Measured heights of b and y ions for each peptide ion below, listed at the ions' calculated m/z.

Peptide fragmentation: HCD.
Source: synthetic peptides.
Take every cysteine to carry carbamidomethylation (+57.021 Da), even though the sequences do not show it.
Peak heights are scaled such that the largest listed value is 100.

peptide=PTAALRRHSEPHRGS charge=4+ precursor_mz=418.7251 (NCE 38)
106.050 6 y1
199.108 3 b2
277.146 10 y5++
319.172 6 y3
456.231 15 y4
468.252 5 y12+++
491.931 27 y13+++
525.613 100 y14+++
553.284 61 y5
560.305 5 b10++
682.327 7 y6
769.359 13 y7
906.418 8 y8

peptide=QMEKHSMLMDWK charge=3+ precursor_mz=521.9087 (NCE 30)
147.113 19 y1
260.106 1 b2
333.192 100 y2
346.675 1 y5++
436.691 1 b7++
448.219 7 y3
524.241 8 y8++
579.260 15 y4
588.289 5 y9++
616.267 5 b10++
652.810 5 y10++
692.344 19 y5
709.307 2 b11++
718.330 5 y11++
823.384 8 y6
910.416 11 y7
1047.475 2 y8

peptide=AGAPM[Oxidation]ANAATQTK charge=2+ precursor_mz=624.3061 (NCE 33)
129.066 4 b2
147.113 4 y1
200.103 3 b3
248.160 4 y2
476.232 3 y9++
477.267 5 y4
524.758 100 y10++
548.304 3 y5
560.277 5 y11++
619.341 6 y6
733.384 6 y7
804.421 13 y8
951.456 7 y9
1048.509 8 y10

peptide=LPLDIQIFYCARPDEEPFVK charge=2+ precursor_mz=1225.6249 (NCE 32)
211.144 32 b2
246.181 27 y2
393.250 18 y3
439.255 100 b4
490.302 38 y4
552.339 18 b5
680.398 48 b6
793.482 21 b7
1006.501 34 y16++
1169.083 43 y19++
1347.636 29 y11
1510.699 38 y12
1657.768 65 y13
1960.947 26 b16

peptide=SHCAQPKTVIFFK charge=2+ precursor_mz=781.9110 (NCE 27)
225.098 100 b2
294.181 73 y2
385.129 35 b3
584.225 75 b5
669.866 62 y11++
738.395 45 y12++
979.598 83 y8
1107.656 36 y9
1122.572 51 b10
1178.693 40 y10

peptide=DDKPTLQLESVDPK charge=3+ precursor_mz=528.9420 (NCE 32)
147.113 7 y1
229.634 1 y4++
231.061 4 b2
244.166 100 y2
273.150 1 y5++
279.132 1 b5++
335.674 2 b6++
359.156 1 b3
359.193 6 y3
394.213 1 y7++
399.703 5 b7++
456.245 1 b8++
458.261 3 y4
520.767 1 b9++
545.293 21 y5
557.257 15 b5
564.283 1 b10++
565.309 1 y10++
613.835 1 y11++
670.341 15 b6
674.336 20 y6
677.882 1 y12++
787.420 14 y7
798.399 12 b7
911.483 2 b8
915.478 2 y8
1028.562 1 y9
1040.526 1 b9
1127.558 1 b10

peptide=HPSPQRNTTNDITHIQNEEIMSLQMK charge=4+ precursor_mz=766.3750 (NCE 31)
147.113 40 y1
235.119 100 b2
278.153 34 y2
352.185 10 b6++
406.212 17 y3
533.926 19 b14+++
534.266 25 y13+++
606.328 19 y5
614.306 23 b16+++
624.789 22 b11++
652.321 22 b17+++
681.331 24 b12++
695.335 20 b18+++
731.855 80 b13++
732.365 90 y12++
737.368 51 y6
738.349 77 b19+++
749.365 16 y19+++
800.385 35 b14++
800.895 43 y13++
850.453 30 y7
886.429 27 b23+++
914.450 35 y23+++
929.116 47 b24+++
943.460 37 y24+++
975.811 90 y25+++
979.495 28 y8
1042.499 23 b18++
1222.581 31 y10
1350.639 29 y11